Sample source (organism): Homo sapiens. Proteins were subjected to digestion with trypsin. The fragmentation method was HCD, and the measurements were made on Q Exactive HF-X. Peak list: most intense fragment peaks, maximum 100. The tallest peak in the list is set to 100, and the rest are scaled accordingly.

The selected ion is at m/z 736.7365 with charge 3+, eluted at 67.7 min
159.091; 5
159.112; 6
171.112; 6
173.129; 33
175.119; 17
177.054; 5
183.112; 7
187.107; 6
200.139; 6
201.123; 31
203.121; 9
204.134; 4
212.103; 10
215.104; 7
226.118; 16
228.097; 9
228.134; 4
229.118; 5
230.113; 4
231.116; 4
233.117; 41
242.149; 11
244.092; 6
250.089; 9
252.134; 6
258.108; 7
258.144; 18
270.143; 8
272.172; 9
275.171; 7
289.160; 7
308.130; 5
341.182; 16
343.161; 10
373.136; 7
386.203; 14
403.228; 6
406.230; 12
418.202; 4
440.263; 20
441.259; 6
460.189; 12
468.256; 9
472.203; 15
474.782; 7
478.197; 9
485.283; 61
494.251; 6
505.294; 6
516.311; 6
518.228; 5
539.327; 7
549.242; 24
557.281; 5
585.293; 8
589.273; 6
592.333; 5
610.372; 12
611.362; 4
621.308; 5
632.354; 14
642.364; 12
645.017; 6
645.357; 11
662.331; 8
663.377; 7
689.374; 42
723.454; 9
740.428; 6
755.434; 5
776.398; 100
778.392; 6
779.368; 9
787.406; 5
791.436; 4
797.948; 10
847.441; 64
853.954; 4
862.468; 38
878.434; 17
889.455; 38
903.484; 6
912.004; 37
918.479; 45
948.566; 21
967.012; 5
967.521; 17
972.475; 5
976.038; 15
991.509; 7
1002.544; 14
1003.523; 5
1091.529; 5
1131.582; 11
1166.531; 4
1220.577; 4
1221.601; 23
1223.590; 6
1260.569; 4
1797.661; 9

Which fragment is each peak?
406.230	y4
505.294	y5
642.364	y6
755.434	y7
740.428	y13++
797.948	y14++
862.468	y15++
912.004	y16++
976.038	y17++
258.144	b3
386.203	b4
557.281	b10++
539.327	y10-H2O++
853.954	y15-NH3++
903.484	y16-NH3++
967.012	y17-H2O++
967.521	y17-NH3++
662.331	b12-NH3++

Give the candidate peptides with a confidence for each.
SGLQVEDLDRLNIIHVTGTK
Probability correct: 98%
Runners-up: none found

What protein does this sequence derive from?
Folylpolyglutamate synthase, mitochondrial (FPGS, Q05932), residues 86 to 105.

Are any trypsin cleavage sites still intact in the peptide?
n = 1; after R10.